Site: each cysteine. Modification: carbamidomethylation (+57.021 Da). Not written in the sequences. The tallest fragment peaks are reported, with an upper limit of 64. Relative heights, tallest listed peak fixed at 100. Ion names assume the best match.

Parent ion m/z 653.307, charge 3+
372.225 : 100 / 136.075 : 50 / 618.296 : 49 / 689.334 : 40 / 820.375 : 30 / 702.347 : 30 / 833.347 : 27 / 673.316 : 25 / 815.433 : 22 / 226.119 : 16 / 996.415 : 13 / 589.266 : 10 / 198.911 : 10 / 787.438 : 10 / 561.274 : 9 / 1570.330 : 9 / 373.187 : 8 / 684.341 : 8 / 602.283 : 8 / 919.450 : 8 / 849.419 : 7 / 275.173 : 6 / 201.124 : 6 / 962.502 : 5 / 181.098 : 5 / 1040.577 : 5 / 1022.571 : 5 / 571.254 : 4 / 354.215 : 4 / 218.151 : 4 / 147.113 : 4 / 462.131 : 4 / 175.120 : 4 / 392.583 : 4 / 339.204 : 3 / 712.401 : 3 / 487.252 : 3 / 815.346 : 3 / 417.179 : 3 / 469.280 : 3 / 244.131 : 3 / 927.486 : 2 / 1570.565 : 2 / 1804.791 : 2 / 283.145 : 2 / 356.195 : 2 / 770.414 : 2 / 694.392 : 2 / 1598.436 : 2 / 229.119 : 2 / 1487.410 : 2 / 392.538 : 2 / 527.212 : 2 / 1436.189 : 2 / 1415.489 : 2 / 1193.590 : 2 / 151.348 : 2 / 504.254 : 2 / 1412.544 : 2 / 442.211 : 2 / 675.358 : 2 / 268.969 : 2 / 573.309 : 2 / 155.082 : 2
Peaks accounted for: y1 +K 147.113; y2 +A 218.151; y3 +G 275.173; y4 +P 372.225; y5 +D 487.252; y5++ 244.131; y6 +D 602.283; y7 +A 673.316; y8 +C 833.347; y8++ 417.179; y9 +Y 996.415; b3 +LPQ 339.204; b5 +FS 573.309; b6 +E 702.347; b7 +I 815.433; b8 +F 962.502; y2-NH3 201.124; y4-H2O 354.215; y8-H2O 815.346; b6-H2O 684.341; a7 787.438; PG internal 155.082; PQ internal 226.119; PQF internal 373.187; CADD internal 462.131; PQFSE internal 589.266; immonium Y 136.075
Suggested sequence: LPQFSEIFYCADDPGAK (prob. 0.99)
Formula: C89H128N20O28S
Monoisotopic mass: 1956.8928 Da
Cleavages seen: 13 of 16

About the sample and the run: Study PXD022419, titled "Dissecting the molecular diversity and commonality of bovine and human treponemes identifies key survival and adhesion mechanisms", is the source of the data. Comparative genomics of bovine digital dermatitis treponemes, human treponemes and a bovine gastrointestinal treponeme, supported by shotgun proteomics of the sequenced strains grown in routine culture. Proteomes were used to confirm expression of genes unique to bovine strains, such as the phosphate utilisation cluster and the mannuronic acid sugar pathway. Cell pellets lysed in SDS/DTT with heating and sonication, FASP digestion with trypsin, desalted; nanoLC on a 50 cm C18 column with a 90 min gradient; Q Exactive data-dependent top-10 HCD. Sample conditions: organism: Treponema phagedenis; material: cell pellet. The digestion used trypsin. What were the spectra measured on? Q Exactive.